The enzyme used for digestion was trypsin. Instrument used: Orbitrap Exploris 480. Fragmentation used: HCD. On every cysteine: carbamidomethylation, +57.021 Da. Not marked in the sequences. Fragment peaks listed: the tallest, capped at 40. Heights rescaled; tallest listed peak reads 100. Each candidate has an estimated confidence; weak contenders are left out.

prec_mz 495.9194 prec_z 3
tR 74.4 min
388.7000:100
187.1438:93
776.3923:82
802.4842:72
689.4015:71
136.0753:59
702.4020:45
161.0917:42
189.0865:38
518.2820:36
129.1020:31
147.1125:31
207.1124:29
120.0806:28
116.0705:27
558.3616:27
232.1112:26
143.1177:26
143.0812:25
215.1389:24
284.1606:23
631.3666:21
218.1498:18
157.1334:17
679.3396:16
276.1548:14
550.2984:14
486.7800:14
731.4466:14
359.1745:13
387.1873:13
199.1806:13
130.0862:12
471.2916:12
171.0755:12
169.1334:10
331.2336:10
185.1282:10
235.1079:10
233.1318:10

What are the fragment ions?
147.1125: y_1 +K; 276.1548: y_2 +E; 518.2820: y_4 +LE; 631.3666: y_5 +I; 702.4020: y_6 +A; 235.1079: b_2 +AY; 129.1020: y_1-H2O; 130.0862: y_1-NH3; 387.1873: y_3-H2O; 207.1124: a_2; 136.0753: imm(Y)

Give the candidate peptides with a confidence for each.
AYYGETVAILEEK [0.99]
Apparently also in the isolation window: STIMNLLAK (2+, m/z 495.79): 189.0865: b_2; 218.1498: y_2; 331.2336: y_3; 558.3616: y_5; 689.4015: y_6; 802.4842: y_7